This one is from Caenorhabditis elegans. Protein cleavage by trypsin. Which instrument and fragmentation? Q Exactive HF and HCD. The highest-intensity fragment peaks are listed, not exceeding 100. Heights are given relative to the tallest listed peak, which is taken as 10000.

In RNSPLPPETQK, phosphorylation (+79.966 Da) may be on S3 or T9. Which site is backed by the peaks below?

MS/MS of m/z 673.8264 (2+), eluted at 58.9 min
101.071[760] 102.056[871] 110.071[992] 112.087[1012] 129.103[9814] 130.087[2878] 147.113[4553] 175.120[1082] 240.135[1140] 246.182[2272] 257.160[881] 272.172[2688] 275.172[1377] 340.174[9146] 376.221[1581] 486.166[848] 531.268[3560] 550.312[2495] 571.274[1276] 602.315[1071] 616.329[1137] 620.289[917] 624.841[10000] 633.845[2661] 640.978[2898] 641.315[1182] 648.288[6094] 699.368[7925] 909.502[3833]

Looking at b(5) at 648.288, y(6) at 699.368 and y(8) at 909.502, the match is with S3, not with T9. The modified site is S3, giving RNS[Phospho]PLPPETQK.

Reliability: 0.99
Explained peaks:
- y(1), 147.11
- y(2), 275.17
- y(3), 376.22
- y(5), 602.32
- y(6), 699.37
- y(8), 909.50
- b(5), 648.29
- y(1)-H2O, 129.10
- y(1)-NH3, 130.09
- y(2)-H2O, 257.16
- b(3)-H3PO4, 340.17
- b(5)-H3PO4, 550.31
- a(5), 620.29
- precursor-H3PO4++, 624.84
- Q immonium, 101.07
- E immonium, 102.06
- R-NH3 immonium, 112.09